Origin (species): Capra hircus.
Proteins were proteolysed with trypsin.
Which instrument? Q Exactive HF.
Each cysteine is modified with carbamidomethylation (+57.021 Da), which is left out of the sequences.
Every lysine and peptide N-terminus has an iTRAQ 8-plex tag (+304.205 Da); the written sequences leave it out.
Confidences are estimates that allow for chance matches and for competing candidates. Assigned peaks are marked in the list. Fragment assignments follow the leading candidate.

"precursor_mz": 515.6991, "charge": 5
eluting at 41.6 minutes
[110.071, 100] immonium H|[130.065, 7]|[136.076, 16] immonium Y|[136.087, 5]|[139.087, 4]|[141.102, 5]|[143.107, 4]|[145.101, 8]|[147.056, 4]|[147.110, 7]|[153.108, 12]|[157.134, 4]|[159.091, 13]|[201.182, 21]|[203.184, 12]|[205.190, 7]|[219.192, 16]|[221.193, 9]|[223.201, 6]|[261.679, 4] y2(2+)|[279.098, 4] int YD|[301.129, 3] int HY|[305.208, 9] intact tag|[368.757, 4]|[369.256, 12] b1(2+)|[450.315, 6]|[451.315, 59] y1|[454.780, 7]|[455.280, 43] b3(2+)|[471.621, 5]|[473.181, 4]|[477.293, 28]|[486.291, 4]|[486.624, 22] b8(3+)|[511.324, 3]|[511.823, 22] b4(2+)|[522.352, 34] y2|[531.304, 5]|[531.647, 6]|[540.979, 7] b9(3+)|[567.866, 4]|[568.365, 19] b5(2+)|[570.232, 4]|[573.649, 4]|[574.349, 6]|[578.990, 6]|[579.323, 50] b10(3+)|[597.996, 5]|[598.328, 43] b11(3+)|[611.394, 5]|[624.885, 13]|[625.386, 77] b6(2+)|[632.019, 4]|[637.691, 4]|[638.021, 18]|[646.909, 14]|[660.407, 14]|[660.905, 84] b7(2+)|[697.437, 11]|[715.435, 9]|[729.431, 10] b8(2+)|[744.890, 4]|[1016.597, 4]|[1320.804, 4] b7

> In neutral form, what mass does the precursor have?
2573.459 Da = 5 × (m/z − 1.00728).

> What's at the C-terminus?
It is lysine (K).

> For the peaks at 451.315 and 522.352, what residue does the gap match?
Spacing 71.037 -> alanine (A), residue mass 71.037.

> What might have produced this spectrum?
KGDLLNAHYDGFLAK
Estimated confidence: 0.99